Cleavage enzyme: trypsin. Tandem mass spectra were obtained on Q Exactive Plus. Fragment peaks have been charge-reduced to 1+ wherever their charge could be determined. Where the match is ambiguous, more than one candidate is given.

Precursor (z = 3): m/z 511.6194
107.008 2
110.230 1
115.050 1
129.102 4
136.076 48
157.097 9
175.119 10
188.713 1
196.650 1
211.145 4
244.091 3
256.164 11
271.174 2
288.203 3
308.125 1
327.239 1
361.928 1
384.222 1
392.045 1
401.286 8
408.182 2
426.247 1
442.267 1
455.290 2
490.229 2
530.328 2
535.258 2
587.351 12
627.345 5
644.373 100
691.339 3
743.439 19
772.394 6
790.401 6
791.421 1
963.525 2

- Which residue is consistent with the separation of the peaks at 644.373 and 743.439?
  The gap equals 99.066 and corresponds to valine (V), which has a residue mass of 99.068.

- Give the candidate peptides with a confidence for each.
  VGVVGASGYVGGELLR - 99%

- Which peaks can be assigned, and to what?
  y1 at 175.119, y2 at 288.203, y3 at 401.286, y4 at 530.328, y5 at 587.351, y6 at 644.373, y7 at 743.439, y9 at 963.525, b2 at 157.097, b3 at 256.164, b8 at 627.345, b9 at 790.401, y2-NH3 at 271.174, b9-H2O at 772.394, a2 at 129.102, internal GG at 115.050, internal GGE at 244.091, internal SGY at 308.125, immonium Y at 136.076

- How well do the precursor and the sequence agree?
  We calculate m/z 511.6192, so the error is +0.3 ppm.

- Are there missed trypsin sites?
  No missed sites.

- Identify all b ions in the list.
  b2, b3, b8 and b9.